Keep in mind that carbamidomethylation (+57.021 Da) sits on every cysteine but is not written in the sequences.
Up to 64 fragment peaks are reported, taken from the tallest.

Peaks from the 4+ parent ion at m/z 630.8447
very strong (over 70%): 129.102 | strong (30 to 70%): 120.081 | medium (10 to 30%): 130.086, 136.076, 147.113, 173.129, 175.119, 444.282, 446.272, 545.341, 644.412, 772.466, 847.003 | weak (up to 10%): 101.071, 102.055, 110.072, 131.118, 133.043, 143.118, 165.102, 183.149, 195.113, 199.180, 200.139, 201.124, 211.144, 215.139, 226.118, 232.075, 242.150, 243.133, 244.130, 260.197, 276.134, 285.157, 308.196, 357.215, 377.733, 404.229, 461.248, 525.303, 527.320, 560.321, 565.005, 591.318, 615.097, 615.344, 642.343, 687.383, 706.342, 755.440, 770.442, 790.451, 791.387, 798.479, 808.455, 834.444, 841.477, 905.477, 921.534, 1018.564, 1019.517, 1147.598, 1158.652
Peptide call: KFQGVACLDKLIELAKDM(+15.99)PSLK
P(correct): 99%
Alternative assignments: none found
Mods: oxidation on M18; Chemical formula: C112H190N28O33S2; Explained intensity: 50%; Bonds covered: 14 of 21; Species: Homo sapiens; Neutral mass: 2519.350 Da; Residues the ladder does not order: K1-Q3, A6-C7, L8-K10, P19-S20
Peak identities: 147.113 -> y1 | 260.197 -> y2 | 444.282 -> y4 | 591.318 -> y5 | 706.342 -> y6 | 834.444 -> y7 | 905.477 -> y8 | 1018.564 -> y9 | 404.229 -> b3 | 461.248 -> b4 | 560.321 -> b5 | 791.387 -> b7 | 1147.598 -> b10 | 687.383 -> b12²⁺ | 808.455 -> b14²⁺ | 129.102 -> y1-H2O | 130.086 -> y1-NH3 | 527.320 -> y5-CH4SO | 642.343 -> y6-CH4SO | 770.442 -> y7-CH4SO | 841.477 -> y8-CH4SO | 285.157 -> internal-QGV | 357.215 -> internal-LDK | 101.071 -> imm. Q | 102.055 -> imm. E | 120.081 -> imm. F | 133.043 -> imm. C(cam)

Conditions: The sample analysed here came from Homo sapiens. Sample conditions: material: peripheral blood mononuclear cells; treatment: inflammatory stimulation; extract: nuclear proteins; method: Q Exactive LC-MS/MS. The peptides result from digestion with trypsin. Peptides were fragmented with HCD.